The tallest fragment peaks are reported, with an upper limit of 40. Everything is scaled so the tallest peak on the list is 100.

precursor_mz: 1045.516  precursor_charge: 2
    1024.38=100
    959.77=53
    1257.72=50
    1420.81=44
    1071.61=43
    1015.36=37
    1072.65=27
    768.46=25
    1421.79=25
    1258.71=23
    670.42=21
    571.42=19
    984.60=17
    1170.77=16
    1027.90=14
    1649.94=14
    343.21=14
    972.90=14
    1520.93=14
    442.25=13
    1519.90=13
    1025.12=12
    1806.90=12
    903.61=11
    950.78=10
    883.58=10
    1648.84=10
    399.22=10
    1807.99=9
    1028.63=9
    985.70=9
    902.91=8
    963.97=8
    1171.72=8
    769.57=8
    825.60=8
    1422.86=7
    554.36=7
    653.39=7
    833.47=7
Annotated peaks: 343.21 = b3, 442.25 = b4, 554.36 = b5-NH3, 571.42 = b5, 653.39 = b6-NH3, 670.42 = b6, 768.46 = y6, 769.57 = y6 M+1, 833.47 = b7, 883.58 = y7, 902.91 = y16^2, 950.78 = y17-H2O^2, 959.77 = y17^2, 984.60 = y8, 985.70 = y8 M+1, 1071.61 = y9, 1072.65 = y9 M+1, 1170.77 = y10, 1171.72 = y10 M+1, 1257.72 = y11, 1258.71 = y11 M+1, 1420.81 = y12, 1421.79 = y12 M+1, 1519.90 = y13, 1520.93 = y13 M+1, 1648.84 = y14, 1806.90 = b16, 1807.99 = b16 M+1
Candidate: [Carbamyl]-ELGVEVYSVSTDTHFVHK (confidence 0.90)
Modifications: carbamylation on the N-terminus
Share of listed intensity explained: 68%
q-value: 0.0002
From protein: Alkyl hydroperoxide reductase C (ahpC, P80239)
Species: Bacillus subtilis
Residues the ladder does not order: T13-V16, H17-K18

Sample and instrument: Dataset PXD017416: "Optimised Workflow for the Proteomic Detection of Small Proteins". The sample comes from Bacillus subtilis subsp. subtilis str. 168. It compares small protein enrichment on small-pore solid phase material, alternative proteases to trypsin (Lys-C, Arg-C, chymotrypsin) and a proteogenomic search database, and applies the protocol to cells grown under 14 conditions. Sample details: strain: 168 trp+; material: cells; extract: Lys-C digest; method: LTQ Orbitrap Elite, CID. Enzyme used for proteolysis: trypsin. Precursor fragmentation: CID. The fragment scans are low resolution (about ±0.5 m/z).